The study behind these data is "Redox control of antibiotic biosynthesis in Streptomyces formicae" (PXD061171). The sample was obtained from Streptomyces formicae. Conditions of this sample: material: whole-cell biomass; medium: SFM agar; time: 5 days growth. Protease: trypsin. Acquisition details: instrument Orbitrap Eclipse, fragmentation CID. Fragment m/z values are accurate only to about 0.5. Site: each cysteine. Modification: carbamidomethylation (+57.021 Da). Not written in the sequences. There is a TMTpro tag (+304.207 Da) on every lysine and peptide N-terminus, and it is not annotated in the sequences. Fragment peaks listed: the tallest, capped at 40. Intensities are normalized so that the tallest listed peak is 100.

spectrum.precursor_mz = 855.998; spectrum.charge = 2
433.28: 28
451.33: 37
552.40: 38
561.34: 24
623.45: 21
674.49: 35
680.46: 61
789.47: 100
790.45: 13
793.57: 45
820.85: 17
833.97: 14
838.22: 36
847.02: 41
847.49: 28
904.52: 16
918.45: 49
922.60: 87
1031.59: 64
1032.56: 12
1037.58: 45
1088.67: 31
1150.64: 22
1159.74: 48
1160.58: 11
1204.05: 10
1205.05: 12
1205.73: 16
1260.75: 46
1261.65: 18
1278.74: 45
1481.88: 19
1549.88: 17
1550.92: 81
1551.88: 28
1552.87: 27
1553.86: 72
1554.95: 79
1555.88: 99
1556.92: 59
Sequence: QQLDELGATK
Reliability: 99%
Mods: only the fixed ones | Chemical formula: C62[13C]14H129N15[15N]4O24 | Calculated monoisotopic mass: 1709.9809 Da | Matched intensity: 60% | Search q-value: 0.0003 | Protein's organism: Streptomyces formicae | Measured neutral mass: 1709.981 Da | Stretches of unproven order: none
Interpreted peaks:
433.28: 28 = b1
451.33: 37 = y1
552.40: 38 = y2
561.34: 24 = b2
623.45: 21 = y3
674.49: 35 = b3
680.46: 61 = y4
789.47: 100 = b4
790.45: 13 = b4 isotope
793.57: 45 = y5
820.85: 17 = n/a
833.97: 14 = n/a
838.22: 36 = n/a
847.02: 41 = prec-H2O 2+
847.49: 28 = n/a
904.52: 16 = y6-H2O
918.45: 49 = b5
922.60: 87 = y6
1031.59: 64 = b6
1032.56: 12 = b6 isotope
1037.58: 45 = y7
1088.67: 31 = b7
1150.64: 22 = y8
1159.74: 48 = b8
1160.58: 11 = b8 isotope
1204.05: 10 = n/a
1205.05: 12 = n/a
1205.73: 16 = n/a
1260.75: 46 = b9
1261.65: 18 = b9 isotope
1278.74: 45 = y9
1481.88: 19 = n/a
1549.88: 17 = n/a
1550.92: 81 = n/a
1551.88: 28 = n/a
1552.87: 27 = n/a
1553.86: 72 = n/a
1554.95: 79 = n/a
1555.88: 99 = n/a
1556.92: 59 = n/a